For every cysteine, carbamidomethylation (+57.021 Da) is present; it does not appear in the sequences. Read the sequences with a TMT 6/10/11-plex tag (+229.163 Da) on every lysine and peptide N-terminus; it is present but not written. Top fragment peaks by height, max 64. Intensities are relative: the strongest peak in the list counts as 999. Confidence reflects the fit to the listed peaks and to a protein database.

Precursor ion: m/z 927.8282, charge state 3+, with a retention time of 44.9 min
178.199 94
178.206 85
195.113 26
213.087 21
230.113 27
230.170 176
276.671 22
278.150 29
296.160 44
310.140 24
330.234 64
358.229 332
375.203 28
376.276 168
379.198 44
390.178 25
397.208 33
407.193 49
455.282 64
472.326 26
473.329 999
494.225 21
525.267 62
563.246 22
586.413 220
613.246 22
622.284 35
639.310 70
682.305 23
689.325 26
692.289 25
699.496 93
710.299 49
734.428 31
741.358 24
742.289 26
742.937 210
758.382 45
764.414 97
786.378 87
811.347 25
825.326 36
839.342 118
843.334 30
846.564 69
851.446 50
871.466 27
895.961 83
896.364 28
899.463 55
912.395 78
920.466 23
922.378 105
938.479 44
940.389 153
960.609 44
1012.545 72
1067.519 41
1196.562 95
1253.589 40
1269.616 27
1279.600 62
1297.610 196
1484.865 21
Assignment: QPPPDSSEETPPTTQNFIIPK
Certainty: secure, 99%
Modified residues: only the fixed ones
Molecular formula: C119[13C]8H199N27[15N]2O40
Theoretical neutral mass: 2780.4638 Da
Precursor error: -0.4 ppm
Intensity explained: 71%
Bond coverage: 14 of 20
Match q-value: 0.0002
Taxon: Mus musculus
Residues whose order the peaks leave open: P3-D5, P11-Q15
Fragment matches:
178.199 94 n/a
178.206 85 n/a
195.113 26 internal PP
213.087 21 internal PD
230.113 27 internal TQ
230.170 176 whole tag
276.671 22 n/a
278.150 29 internal TPP-H2O
296.160 44 internal TPP
310.140 24 internal PPD
330.234 64 a(1)
358.229 332 b(1)
375.203 28 internal NFI
376.276 168 y(1)
379.198 44 n/a
390.178 25 internal QNF
397.208 33 internal TPPT
407.193 49 internal PPPD
455.282 64 b(2)
472.326 26 n/a
473.329 999 y(2)
494.225 21 internal PPPDS
525.267 62 internal PPTTQ
563.246 22 n/a
586.413 220 y(3)
613.246 22 internal PPDSSE
622.284 35 n/a
639.310 70 internal PPTTQN
682.305 23 n/a
689.325 26 internal PTTQNF
692.289 25 n/a
699.496 93 y(4)
710.299 49 n/a
734.428 31 y(11)-NH3++
741.358 24 n/a
742.289 26 n/a
742.937 210 y(11)++
758.382 45 n/a
764.414 97 b(5)
786.378 87 n/a
811.347 25 n/a
825.326 36 n/a
839.342 118 n/a
843.334 30 n/a
846.564 69 y(5)
851.446 50 b(6)
871.466 27 n/a
895.961 83 n/a
896.364 28 n/a
899.463 55 n/a
912.395 78 n/a
920.466 23 b(7)-H2O
922.378 105 n/a
938.479 44 b(7)
940.389 153 n/a
960.609 44 y(6)
1012.545 72 n/a
1067.519 41 b(8)
1196.562 95 b(9)
1253.589 40 n/a
1269.616 27 a(10)
1279.600 62 b(10)-H2O
1297.610 196 b(10)
1484.865 21 y(11)

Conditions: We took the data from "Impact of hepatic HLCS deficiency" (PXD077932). Sample source (organism): Mus musculus. Sample conditions: run type: fraction series; material: liver; genotype: Hlcs floxed; time: 24 h fasted; tmt mix: eGFP-injected control and iCre-injected Hlcs liver knockout; fraction: 1. Protease used: trypsin. Spectra were acquired by HCD fragmentation; the instrument was Orbitrap Fusion Lumos.